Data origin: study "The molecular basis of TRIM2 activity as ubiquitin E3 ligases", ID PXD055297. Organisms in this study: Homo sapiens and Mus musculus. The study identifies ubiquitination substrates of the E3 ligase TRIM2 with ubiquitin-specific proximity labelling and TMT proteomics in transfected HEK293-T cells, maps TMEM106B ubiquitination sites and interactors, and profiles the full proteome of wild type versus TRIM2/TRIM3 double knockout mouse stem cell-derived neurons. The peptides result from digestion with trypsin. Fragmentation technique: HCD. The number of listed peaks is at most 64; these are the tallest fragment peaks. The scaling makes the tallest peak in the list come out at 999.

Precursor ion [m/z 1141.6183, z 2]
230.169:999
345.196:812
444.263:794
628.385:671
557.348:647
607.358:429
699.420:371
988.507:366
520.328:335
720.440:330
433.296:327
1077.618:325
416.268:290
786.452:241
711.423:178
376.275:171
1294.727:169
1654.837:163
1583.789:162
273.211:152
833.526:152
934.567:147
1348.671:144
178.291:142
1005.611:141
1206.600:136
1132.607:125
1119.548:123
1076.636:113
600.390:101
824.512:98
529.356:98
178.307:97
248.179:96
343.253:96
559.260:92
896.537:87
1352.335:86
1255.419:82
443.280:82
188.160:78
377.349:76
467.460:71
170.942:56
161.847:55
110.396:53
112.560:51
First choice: [+229.1629]-DVLAASSDMSAATLLSSGK[+229.1629] (confident, 99%)
Mods: a TMT 6/10/11-plex tag on the N-terminus and a TMT 6/10/11-plex tag on K19
Theoretical neutral mass: 2281.2241 Da
Precursor error: -0.9 ppm
Bonds covered: 17 of 18
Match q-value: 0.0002
Taxon: Mus musculus
Fragment annotation: 230.17 = cleaved tag; 345.20 = b1; 444.26 = b2; 628.39 = b4; 557.35 = b3; 607.36 = y4; 699.42 = b5; 988.51 = b8; 520.33 = y3; 720.44 = y5; 433.30 = y2; 416.27 = a2; 786.45 = b6; 376.28 = y1; 1294.73 = y11; 1654.84 = y15; 1583.79 = y14; 833.53 = y6; 934.57 = y7; 1348.67 = b12; 1005.61 = y8; 1132.61 = precursor-H2O++; 1119.55 = b9; 1076.64 = y9; 600.39 = a4; 529.36 = a3